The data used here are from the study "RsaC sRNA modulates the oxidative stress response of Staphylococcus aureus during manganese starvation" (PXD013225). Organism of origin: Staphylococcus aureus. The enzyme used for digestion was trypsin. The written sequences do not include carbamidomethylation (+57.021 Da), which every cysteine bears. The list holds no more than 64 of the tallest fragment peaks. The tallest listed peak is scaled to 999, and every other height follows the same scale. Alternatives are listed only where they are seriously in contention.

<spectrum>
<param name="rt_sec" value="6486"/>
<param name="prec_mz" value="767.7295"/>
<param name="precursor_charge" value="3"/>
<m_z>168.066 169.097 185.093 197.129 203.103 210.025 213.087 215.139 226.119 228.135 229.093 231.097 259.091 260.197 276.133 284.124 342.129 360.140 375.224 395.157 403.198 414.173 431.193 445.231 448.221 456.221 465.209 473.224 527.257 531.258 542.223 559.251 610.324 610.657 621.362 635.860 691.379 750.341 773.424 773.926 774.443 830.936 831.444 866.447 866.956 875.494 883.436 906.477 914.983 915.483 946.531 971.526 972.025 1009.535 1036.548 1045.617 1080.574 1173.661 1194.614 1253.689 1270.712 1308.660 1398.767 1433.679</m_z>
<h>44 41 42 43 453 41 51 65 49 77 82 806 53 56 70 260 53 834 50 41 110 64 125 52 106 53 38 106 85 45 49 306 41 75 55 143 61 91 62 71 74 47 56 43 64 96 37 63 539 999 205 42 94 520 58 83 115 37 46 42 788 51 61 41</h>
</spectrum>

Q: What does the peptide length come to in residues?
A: Length: 20 residues.

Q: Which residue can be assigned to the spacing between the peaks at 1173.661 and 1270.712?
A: The distance between the peaks is 97.051, which fits the residue mass of proline (P), 97.053.

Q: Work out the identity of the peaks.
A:
y(6)+	774.443
y(7)+ +T	875.494
y(8)+ +A	946.531
y(10)+ +QV	1173.661
y(11)+ +P	1270.712
y(11)++	635.860
y(12)+ +Q	1398.767
y(13)++ +F	773.424
y(14)++ +D	830.936
y(15)++ +A	866.447
y(16)++ +P	914.983
y(17)++ +L	971.526
b(2)+ +TE	231.097
b(3)+ +E	360.140
b(4)+ +L	473.224
y(11)-NH3+	1253.689
y(12)-NH3++	691.379
y(16)-NH3++	906.477
b(2)-H2O+	213.087
b(3)-H2O+	342.129
a(2)+	203.103
a(4)+	445.231
internal PA	169.097
internal QP	226.119
internal QV	228.135
internal EE	259.091
internal FQ	276.133
internal PAD	284.124
internal PADF	431.193
internal PADFQ	559.251
y(13)++ 13C	773.926
y(14)++ 13C	831.444
y(16)++ 13C	915.483
y(17)++ 13C	972.025

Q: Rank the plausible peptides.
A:
#1 TEELPADFQPQVATTQLREK [almost certain, 99%]

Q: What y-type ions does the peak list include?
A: y6, y7, y8, y10, y11, y12, y13, y14, y15, y16 and y17.